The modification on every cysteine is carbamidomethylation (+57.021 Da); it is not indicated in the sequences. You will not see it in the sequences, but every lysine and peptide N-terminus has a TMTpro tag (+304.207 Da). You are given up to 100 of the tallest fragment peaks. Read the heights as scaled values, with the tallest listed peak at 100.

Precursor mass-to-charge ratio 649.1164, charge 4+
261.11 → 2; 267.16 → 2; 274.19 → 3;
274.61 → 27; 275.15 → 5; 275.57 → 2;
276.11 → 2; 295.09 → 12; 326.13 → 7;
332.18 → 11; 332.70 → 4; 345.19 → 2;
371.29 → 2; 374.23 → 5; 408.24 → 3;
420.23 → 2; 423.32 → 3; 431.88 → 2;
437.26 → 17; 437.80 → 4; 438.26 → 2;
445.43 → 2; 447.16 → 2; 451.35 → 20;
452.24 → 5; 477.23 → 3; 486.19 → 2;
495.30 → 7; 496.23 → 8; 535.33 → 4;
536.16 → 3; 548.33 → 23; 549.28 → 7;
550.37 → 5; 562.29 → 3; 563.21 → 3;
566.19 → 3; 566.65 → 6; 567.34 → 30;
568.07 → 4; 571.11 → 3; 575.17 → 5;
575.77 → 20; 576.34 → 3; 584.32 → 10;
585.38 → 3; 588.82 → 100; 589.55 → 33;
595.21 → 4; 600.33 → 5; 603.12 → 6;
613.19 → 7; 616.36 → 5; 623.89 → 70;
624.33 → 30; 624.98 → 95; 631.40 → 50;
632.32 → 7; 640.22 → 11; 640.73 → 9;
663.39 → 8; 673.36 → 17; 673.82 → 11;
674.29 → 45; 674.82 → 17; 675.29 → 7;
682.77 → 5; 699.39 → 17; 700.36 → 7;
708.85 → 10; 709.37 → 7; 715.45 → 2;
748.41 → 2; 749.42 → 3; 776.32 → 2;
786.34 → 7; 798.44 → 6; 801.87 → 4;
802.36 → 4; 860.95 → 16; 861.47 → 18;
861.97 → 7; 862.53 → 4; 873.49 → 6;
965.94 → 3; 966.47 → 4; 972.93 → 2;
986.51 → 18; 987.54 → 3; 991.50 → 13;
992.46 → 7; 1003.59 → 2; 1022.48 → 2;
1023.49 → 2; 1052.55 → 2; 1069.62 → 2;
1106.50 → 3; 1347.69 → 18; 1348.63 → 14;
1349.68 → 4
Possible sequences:
#1 TIDDIEWAVPYLPIDPK: 99%
Mods: only the fixed ones | Chemical formula: C110[13C]14H191N21[15N]4O34 | Theoretical neutral mass: 2592.4336 Da | Mass error: +1.1 ppm | Matched intensity: 46% | Species: Streptomyces formicae | Precursor neutral mass: 2592.436 Da
Marked peaks: [(274.61, "y2 2+"), (332.18, "y3 2+"), (437.26, "y5 2+"), (451.35, "y1"), (452.24, "y1 isotope"), (496.23, "b6 2+"), (548.33, "y2"), (549.28, "y2 isotope"), (589.55, "b7 2+"), (623.89, "y8 2+"), (624.98, "b8 2+"), (663.39, "y3"), (673.36, "y9 2+"), (674.29, "b9 2+"), (708.85, "y10 2+"), (749.42, "b4"), (860.95, "b12 2+"), (873.49, "y5"), (986.51, "y6"), (987.54, "y6 isotope"), (991.50, "b6"), (992.46, "b6 isotope"), (1347.69, "b9"), (1348.63, "b9 isotope")]

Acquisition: The sample material stems from Streptomyces formicae. The sample: material: whole-cell biomass; medium: SFM agar; time: 5 days growth. Digestion protease: trypsin. Peptides were fragmented with CID and the spectra were recorded on Orbitrap Eclipse. The fragment scans are low resolution (about ±0.5 m/z).